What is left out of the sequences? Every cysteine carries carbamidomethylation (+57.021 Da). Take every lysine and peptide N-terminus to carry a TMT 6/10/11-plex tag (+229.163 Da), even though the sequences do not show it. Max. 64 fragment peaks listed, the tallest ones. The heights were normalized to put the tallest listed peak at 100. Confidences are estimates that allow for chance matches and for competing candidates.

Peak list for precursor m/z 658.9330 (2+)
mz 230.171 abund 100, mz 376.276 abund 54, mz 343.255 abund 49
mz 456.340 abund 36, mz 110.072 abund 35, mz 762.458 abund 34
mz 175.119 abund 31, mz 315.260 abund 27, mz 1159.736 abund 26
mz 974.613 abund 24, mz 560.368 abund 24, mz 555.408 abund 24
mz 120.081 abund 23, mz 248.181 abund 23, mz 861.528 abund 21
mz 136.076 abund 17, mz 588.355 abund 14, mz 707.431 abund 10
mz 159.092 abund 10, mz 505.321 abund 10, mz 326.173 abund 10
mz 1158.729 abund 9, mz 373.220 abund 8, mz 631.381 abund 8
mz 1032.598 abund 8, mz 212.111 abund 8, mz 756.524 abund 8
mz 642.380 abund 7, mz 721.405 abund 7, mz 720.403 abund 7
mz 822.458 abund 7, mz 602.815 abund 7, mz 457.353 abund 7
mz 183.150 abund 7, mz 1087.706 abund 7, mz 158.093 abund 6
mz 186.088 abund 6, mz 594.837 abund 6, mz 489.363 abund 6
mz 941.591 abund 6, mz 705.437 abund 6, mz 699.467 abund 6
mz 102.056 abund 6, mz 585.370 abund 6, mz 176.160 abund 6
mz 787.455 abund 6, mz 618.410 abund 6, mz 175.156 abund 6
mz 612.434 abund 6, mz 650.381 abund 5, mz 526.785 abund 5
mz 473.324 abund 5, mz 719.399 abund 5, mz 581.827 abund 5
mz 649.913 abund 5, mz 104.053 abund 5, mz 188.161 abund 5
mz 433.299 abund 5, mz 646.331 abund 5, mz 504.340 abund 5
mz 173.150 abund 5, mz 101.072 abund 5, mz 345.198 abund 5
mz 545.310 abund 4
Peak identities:
376.276: y1
505.321: y2
618.410: y3
705.437: y4
762.458: y5
861.528: y6
974.613: y7
343.255: b1
456.340: b2
555.408: b3
612.434: b4
699.467: b5
941.591: b7
373.220: y5-NH3++
315.260: a1
102.056: imm. E
230.171: tag ion
Leading candidate: ILVGSLEK
Posterior probability: 99%
Elemental formula: C55[13C]8H111N11[15N]2O16
Calculated monoisotopic mass: 1315.8481 Da
Precursor mass error: +2.6 ppm
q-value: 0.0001
Observed mass: 1315.851 Da
Order taken from the database: none

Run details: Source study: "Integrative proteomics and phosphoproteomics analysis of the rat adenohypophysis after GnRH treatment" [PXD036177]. In terms of species, the sample is from Rattus norvegicus. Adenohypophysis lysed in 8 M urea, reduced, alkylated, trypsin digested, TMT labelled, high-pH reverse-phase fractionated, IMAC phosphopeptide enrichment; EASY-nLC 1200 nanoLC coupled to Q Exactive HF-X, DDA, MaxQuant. The sample: material: adenohypophysis; multiplexed conditions: negative control and GnRH (gonadorelin) treated. The proteins had been digested by trypsin. MS2 fragmentation method: HCD.